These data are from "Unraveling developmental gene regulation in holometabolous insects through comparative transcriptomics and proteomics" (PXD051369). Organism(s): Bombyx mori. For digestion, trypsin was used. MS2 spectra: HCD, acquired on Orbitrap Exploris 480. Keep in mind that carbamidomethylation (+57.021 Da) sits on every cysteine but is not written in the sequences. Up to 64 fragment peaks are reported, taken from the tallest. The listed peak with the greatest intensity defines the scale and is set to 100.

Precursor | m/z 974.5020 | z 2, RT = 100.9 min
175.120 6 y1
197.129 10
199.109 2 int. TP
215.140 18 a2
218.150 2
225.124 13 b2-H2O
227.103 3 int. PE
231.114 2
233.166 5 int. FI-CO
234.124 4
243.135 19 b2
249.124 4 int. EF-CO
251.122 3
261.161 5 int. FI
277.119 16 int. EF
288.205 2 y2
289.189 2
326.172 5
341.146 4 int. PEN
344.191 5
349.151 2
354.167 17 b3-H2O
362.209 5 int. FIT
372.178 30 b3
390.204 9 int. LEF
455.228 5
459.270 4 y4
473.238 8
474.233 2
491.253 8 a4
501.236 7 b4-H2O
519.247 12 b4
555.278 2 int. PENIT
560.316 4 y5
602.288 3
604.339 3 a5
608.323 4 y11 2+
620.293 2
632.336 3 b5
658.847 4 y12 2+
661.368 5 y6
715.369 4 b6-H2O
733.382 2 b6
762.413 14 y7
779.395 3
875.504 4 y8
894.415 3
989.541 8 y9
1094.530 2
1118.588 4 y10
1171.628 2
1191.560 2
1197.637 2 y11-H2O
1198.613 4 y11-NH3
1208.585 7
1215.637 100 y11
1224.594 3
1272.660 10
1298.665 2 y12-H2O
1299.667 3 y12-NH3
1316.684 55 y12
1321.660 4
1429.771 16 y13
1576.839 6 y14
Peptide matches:
1. ELEFITPENITTTGNLR - 0.99
Modifications: none
Theoretical neutral mass: 1946.9949 Da
Precursor error: -2.8 ppm
Matched intensity: 83%
Bond coverage: 14 of 16
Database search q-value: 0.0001